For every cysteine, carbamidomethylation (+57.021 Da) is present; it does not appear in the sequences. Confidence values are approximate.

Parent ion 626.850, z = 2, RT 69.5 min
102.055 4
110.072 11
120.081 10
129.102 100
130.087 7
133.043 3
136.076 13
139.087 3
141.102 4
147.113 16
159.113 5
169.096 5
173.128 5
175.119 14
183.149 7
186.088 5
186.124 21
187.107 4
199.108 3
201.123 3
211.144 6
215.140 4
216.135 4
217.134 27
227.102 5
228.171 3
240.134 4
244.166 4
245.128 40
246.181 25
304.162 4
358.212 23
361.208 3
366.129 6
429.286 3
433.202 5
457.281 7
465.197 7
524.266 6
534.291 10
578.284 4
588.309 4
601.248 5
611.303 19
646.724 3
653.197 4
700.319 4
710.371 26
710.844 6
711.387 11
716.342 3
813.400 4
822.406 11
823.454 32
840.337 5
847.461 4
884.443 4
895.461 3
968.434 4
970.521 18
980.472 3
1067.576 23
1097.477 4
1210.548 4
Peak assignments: y_1+ = 147.113; y_2+ = 246.181; y_3+ = 361.208; y_4+ = 524.266; y_5+ = 611.303; y_6+ = 710.371; y_7+ = 823.454; y_8+ = 970.521; y_9+ = 1067.576; y_9++ = 534.291; b_2+ = 186.124; y_1-H2O+ = 129.102; y_1-NH3+ = 130.087; y_2-H2O+ = 228.171; b_2-NH3+ = 169.096; internal-PFI = 358.212; internal-SYD = 366.129; internal-PFIV = 457.281; internal-VSYD = 465.197; immonium F = 120.081; immonium Y = 136.076
Matches:
  GKPFIVSYDVK (confident, 99%)
Molecular formula: C60H93N13O16; Calculated mass: 1251.6863 Da; Bond coverage: 9 of 10; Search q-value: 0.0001; Observed mass: 1251.685 Da

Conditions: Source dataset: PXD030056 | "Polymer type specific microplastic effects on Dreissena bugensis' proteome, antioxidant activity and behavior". The biological material was derived from Dreissena rostriformis bugensis. Experimental condition: material: digestive gland. Proteolysis: trypsin. Source instrument: Q Exactive HF-X.